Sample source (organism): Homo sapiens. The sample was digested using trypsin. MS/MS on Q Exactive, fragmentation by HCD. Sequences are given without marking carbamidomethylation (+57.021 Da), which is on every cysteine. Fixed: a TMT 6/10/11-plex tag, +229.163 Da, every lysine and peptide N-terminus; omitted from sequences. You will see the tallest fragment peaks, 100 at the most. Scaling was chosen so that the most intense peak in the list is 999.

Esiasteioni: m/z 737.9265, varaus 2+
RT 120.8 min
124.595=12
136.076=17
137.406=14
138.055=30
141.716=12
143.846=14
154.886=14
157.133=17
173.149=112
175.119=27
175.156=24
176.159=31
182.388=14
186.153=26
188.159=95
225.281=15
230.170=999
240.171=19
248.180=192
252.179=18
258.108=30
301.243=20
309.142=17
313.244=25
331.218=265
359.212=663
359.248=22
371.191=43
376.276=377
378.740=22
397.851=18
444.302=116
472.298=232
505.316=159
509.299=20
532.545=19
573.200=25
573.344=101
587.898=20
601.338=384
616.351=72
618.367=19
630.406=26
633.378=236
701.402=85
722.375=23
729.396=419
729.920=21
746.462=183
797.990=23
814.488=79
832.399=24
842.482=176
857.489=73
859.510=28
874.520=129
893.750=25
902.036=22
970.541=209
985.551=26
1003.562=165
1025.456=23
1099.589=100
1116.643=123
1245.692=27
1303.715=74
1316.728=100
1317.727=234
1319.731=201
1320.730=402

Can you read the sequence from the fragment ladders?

The neutral mass is 1473.838 Da for the 2+ precursor at m/z 737.9265.

From the C-terminus, the y series, with water plus one proton (19.018) as its origin:
y1 376.276: +357.258 = K(+229.16)
y2 505.316: +129.040 = E
y3 633.378: +128.062 = Q
y4 746.462: +113.084 = L/I
y5 874.520: +128.058 = Q
y6 1003.562: +129.042 = E
y7 1116.643: +113.081 = L/I
Remainder from the last y ion to MH+: 358.20 = E with the terminal +229.16

b series, reading in from the N-terminus, initial value a proton (1.007):
b1 359.212: +358.205 = E with the terminal +229.16
b2 472.298: +113.086 = L/I
b3 601.338: +129.040 = E
b4 729.396: +128.058 = Q
b5 842.482: +113.086 = L/I
b6 970.541: +128.059 = Q
b7 1099.589: +129.048 = E
MH+ - H2O - last b ion: 357.25 = K(+229.16)

Peptide match EIEQLQEK; calc. mass 1473.844 Da. Note that the steps do not separate L from I.

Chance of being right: 0.99
Assigned peaks: 230.170 tag ion; 258.108 internal-EQ; 331.218 a1; 359.212 b1; 359.248 y1-NH3; 371.191 internal-IEQ; 376.276 y1; 444.302 a2; 472.298 b2; 505.316 y2; 573.344 a3; 601.338 b3; 616.351 y3-NH3; 633.378 y3; 701.402 a4; 729.396 b4; 746.462 y4; 814.488 a5; 842.482 b5; 857.489 y5-NH3; 874.520 y5; 970.541 b6; 985.551 y6-H2O; 1003.562 y6; 1099.589 b7; 1116.643 y7